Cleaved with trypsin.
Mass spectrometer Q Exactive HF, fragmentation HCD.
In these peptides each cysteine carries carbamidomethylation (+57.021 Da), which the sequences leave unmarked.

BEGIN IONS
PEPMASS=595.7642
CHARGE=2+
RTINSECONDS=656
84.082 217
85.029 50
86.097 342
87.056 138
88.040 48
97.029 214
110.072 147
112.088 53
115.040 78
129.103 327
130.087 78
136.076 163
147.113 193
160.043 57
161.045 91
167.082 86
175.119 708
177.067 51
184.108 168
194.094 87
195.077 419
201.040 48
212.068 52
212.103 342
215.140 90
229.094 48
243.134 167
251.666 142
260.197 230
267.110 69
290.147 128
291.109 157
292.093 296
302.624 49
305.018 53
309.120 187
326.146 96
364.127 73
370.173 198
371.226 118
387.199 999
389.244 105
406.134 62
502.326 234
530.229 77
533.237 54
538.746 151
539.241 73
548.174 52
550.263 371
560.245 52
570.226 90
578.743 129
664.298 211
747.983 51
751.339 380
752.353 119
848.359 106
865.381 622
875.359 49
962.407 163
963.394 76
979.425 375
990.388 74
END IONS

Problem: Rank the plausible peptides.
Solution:
* NPNNSNYPDR, probability 0.99

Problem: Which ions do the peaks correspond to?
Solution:
175.119	y1
290.147	y2
387.199	y3
550.263	y4
751.339	y6
865.381	y7
979.425	y8
538.746	y9(2+)
212.103	b2
326.146	b3
370.173	y3-NH3
533.237	y4-NH3
848.359	y7-NH3
530.229	y9-NH3(2+)
194.094	b2-H2O
195.077	b2-NH3
309.120	b3-NH3
87.056	a1
184.108	a2
229.094	internal NN
88.040	D immonium
112.088	R-NH3 immonium
136.076	Y immonium

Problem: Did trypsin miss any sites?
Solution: No site was missed.